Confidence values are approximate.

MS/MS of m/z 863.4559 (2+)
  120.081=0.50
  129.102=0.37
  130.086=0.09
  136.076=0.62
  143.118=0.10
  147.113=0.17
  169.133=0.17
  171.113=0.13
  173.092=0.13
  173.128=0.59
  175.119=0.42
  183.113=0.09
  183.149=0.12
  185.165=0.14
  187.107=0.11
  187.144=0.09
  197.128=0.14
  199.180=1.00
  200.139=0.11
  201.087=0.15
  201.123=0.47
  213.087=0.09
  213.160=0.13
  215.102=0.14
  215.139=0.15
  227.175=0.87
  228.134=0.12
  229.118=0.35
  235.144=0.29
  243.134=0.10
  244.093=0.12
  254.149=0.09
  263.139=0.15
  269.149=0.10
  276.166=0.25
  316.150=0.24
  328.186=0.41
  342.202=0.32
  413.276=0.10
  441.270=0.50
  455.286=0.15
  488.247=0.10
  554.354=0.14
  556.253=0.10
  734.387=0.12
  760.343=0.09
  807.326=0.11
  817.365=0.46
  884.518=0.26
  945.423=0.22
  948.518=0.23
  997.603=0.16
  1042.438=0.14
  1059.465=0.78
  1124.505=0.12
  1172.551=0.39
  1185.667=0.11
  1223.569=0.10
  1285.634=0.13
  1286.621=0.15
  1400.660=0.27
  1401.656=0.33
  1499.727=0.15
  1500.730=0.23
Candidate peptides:
#1 LIVDLINQGGFSYMR (99%)
Modified residues: none; Formula: C78H124N20O22S; Mass error: +3.1 ppm; Share of listed intensity explained: 64%; Cleavages seen: 10 of 14; From protein: Ketol-acid reductoisomerase (NADP(+)) (ilvC, A3DIE1); Location: 234-248; Taxon: Acetivibrio thermocellus; Residues the ladder does not order: G10-F11, S12-M14
Matched peaks: a2 (199.180), b2 (227.175), y9 (1059.465), imm(Y) (136.076), b4 (441.270), imm(F) (120.081), int. DL-CO (201.123), y7 (817.365), y1 (175.119), int. IVD (328.186), y10 (1172.551), int. DL (229.118), y12 isotope (1401.656), int. DLI (342.202), y12 (1400.660), y13 isotope (1500.730), y8 (945.423), y13 (1499.727), int. IV-CO (185.165), b5 (554.354), y9-NH3 (1042.438), int. VD (215.102), y11 (1285.634), int. IV (213.160), int. IN (228.134), int. VD-CO (187.107), int. IN-CO (200.139), y4 (556.253), a4 (413.276), y6 (760.343)

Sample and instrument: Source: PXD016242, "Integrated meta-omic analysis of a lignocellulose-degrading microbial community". Recorded for this sample: organism: SEM1b microbial consortium (Ruminiclostridium thermocellum, Coprothermobacter proteolyticus, Methanothermobacter thermautotrophicus and others); material: cells from culture; medium: spruce cellulose medium; time: 13 h. The protease used was trypsin. Recorded with HCD fragmentation (instrument: Q Exactive).